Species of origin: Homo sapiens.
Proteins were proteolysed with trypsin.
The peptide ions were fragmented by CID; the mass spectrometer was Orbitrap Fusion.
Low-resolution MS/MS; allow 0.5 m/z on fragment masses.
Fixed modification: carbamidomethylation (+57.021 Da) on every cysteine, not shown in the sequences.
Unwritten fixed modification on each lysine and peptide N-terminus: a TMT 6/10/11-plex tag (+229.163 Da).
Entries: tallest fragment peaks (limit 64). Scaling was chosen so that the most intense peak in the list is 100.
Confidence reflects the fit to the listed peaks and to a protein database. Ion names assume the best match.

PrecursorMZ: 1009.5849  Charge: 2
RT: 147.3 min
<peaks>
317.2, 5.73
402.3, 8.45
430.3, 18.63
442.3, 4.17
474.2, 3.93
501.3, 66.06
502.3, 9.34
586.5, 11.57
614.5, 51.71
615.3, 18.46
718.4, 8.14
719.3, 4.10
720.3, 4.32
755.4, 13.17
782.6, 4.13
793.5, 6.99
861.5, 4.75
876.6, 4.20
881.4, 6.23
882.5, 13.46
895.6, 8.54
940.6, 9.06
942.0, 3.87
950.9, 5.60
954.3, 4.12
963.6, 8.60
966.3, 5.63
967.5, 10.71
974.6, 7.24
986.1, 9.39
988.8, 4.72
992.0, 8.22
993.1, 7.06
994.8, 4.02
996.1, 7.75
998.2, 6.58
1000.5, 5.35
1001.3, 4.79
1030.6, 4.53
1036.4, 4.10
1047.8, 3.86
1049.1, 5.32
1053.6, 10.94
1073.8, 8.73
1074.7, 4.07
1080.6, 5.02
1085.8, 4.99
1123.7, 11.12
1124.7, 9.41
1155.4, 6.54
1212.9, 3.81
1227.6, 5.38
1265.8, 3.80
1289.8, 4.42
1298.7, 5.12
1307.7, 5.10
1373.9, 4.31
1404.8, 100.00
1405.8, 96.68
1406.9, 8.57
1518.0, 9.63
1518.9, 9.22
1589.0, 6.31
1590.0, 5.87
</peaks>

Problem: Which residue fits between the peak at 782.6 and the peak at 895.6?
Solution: The step is 113.0; leucine or isoleucine (L/I) has residue mass 113.1 and matches it.

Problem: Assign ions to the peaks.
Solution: {"442.3": "y4", "793.5": "y7 +FGF", "1123.7": "y11", "1307.7": "y13 +AI", "1404.8": "y14 +P", "1518.0": "y15 +I", "1589.0": "y16 +A", "317.2": "b1 +S", "430.3": "b2 +I", "501.3": "b3 +A", "614.5": "b4 +I", "782.6": "b6 +PA", "895.6": "b7 +I", "1289.8": "y13-H2O", "402.3": "a2", "586.5": "a4", "502.3": "b3 isotope", "615.3": "b4 isotope", "1124.7": "y11 isotope", "1405.8": "y14 isotope", "1518.9": "y15 isotope", "1590.0": "y16 isotope"}

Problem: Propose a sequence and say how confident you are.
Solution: SIAIPAISSGVFGFPLGR, confident, 99%

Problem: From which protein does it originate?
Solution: Protein mono-ADP-ribosyltransferase PARP14 (PARP14, Q460N5), residues 915 to 932.